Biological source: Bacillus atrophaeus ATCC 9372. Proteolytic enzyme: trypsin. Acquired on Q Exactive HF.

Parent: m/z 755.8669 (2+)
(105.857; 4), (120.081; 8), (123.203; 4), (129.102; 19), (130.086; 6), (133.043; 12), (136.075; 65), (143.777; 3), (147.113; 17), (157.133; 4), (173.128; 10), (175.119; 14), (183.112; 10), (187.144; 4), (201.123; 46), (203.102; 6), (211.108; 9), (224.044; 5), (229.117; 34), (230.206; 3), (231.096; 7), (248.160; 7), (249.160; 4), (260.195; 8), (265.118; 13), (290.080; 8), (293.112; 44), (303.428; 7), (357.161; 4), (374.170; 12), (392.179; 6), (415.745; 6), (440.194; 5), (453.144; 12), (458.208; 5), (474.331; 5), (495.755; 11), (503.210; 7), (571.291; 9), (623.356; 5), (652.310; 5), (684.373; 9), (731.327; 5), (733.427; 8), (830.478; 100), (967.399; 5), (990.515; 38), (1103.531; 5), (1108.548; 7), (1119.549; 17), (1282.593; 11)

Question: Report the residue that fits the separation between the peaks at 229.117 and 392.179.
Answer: The difference is 163.062, which corresponds to tyrosine (Y), residue mass 163.063.

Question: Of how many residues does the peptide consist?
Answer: Residue count: 13.

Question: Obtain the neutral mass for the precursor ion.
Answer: 1509.719 Da, from (m/z − 1.00728) × 2.

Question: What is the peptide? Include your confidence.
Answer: EVYEC(cam)PGAMTLIK
Probability: 99%
Next best: n/a

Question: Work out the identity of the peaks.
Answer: 129.102 [y1-H2O], 130.086 [y1-NH3], 133.043 [Imm-C(cam)], 136.075 [Imm-Y], 147.113 [y1], 201.123 [a2], 211.108 [b2-H2O], 229.117 [b2], 260.195 [y2], 265.118 [YE-CO internal], 290.080 [EC(cam) internal], 293.112 [YE internal], 357.161 [PGAM internal], 374.170 [b3-H2O], 392.179 [b3], 415.745 [y8++], 453.144 [YEC(cam) internal], 458.208 [PGAMT internal], 474.331 [y4], 495.755 [y9++], 503.210 [b4-H2O], 571.291 [PGAMTL internal], 733.427 [y7], 830.478 [y8], 990.515 [y9], 1119.549 [y10], 1282.593 [y11]

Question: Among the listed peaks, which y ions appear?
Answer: y1, y2, y4, y7, y8, y9, y10 and y11.